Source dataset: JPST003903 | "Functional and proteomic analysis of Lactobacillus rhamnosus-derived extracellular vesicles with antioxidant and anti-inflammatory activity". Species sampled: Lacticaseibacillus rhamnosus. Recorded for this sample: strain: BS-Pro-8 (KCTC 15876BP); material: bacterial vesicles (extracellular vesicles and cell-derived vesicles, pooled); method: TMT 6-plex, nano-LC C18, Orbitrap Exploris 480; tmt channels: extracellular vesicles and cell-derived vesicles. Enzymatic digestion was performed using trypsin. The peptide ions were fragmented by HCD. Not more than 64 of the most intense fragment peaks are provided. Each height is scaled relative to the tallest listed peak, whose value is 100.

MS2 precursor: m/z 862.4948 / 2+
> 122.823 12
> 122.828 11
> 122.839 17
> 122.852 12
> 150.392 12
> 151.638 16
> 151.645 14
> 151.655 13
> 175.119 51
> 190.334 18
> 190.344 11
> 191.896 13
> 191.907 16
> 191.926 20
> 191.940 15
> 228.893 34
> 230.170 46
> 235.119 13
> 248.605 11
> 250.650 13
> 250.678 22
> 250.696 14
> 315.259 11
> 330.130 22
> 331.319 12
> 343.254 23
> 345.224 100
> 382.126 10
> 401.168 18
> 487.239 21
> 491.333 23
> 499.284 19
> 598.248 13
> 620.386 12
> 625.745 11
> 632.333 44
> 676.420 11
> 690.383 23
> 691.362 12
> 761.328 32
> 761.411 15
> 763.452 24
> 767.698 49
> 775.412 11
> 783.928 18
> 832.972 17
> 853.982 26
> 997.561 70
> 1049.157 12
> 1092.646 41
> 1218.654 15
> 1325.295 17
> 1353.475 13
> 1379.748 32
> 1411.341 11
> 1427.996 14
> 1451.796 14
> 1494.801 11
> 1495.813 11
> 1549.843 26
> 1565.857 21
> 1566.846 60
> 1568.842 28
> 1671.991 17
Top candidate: [TMT6plex]-LYNK[TMT6plex]DTADAVR (prob. 95%)
Modified residues: a TMT 6/10/11-plex tag on the N-terminus and a TMT 6/10/11-plex tag on K4
Mass error: +4.6 ppm
Cleavages seen: 5 of 10
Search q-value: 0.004
Taxon: Lacticaseibacillus rhamnosus
Order taken from the database: N3-D5, T6-D8, A9-V10
Interpreted peaks: 175.12 y1+ +R, 345.22 y3+ +AV, 632.33 y6+ +TAD, 1218.65 y9+ +NK[TMT6plex]D, 691.36 y10++ +Y, 343.25 b1+ +[TMT6plex]-L, 1092.65 b5+, 1379.75 b8+ +TAD, 690.38 b8++, 1549.84 b10+ +AV, 315.26 a1+, 853.98 parent-NH3++, 230.17 intact tag